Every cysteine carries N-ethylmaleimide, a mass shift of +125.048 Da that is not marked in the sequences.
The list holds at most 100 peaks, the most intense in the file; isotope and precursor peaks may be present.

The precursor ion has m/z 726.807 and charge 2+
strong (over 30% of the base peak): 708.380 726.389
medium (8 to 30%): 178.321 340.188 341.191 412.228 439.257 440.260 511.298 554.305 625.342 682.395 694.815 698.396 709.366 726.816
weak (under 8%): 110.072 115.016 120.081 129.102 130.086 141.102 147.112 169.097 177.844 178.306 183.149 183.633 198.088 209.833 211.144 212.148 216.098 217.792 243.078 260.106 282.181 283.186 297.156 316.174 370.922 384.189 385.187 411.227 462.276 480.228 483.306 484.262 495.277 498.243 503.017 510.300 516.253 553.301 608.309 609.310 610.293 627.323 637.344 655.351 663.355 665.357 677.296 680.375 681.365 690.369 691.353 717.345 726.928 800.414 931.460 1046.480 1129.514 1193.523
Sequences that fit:
1. MQM[Oxidation]DMHNSPAFK, fairly confident
Explained intensity: 13%
Backbone bonds with an ion: 7 of 11
Precursor neutral mass: 1451.599 Da
Residues the ladder does not order: M1-Q2, N7-S8, P9-F11
Peak identities: H immonium 110.072 | F immonium 120.081 | y1-NH3 130.086 | y1 147.112 | b2-NH3 243.078 | b2 260.106 | y4 462.276 | y6 663.355 | p-CH4SO²⁺ 694.815 | p²⁺ 726.816 | y7 800.414 | y8 931.460 | y9 1046.480 | y10 1193.523

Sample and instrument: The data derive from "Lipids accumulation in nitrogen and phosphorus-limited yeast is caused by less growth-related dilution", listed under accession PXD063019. Organisms in this study: Yarrowia lipolytica and Rhodotorula toruloides. Sample conditions: strain: IFO0880; material: cells; method: label-free data-dependent acquisition, Orbitrap Fusion Lumos. The peptides come from proteins digested with trypsin. Tandem mass spectra were obtained by HCD.